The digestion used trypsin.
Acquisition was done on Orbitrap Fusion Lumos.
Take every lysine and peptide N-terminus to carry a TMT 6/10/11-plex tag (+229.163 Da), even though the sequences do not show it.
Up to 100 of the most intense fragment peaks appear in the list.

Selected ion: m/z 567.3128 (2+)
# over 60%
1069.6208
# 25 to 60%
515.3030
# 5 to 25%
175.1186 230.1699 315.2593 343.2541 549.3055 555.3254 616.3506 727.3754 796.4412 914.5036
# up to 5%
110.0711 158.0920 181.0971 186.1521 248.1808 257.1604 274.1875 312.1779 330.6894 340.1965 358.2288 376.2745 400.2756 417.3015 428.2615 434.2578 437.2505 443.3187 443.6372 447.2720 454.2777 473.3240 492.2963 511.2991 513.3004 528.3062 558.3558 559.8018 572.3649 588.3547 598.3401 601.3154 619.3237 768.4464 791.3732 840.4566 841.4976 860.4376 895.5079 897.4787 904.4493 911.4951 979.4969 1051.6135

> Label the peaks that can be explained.
- 158.09: y1-NH3
- 175.12: y1
- 230.17: cleaved tag
- 257.16: y2-NH3
- 274.19: y2
- 315.26: a1
- 343.25: b1
- 400.28: b2
- 454.28: y4-CH4SO
- 515.30: b3
- 555.33: y5-CH4SO
- 588.35: a4
- 598.34: b4-H2O
- 601.32: y5-H2O
- 616.35: b4
- 619.32: y5
- 727.38: y7-CH4SO
- 791.37: y7
- 796.44: b6-CH4SO
- 860.44: b6
- 895.51: b7-CH4SO

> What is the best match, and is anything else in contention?
IGDTPM[Oxidation]VR
Confidence in the match: secure
Other contenders: none found

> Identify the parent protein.
Cystathionine beta-synthase (A0A8C0NTQ0), residues 95 to 102 (shared; other genes: 5).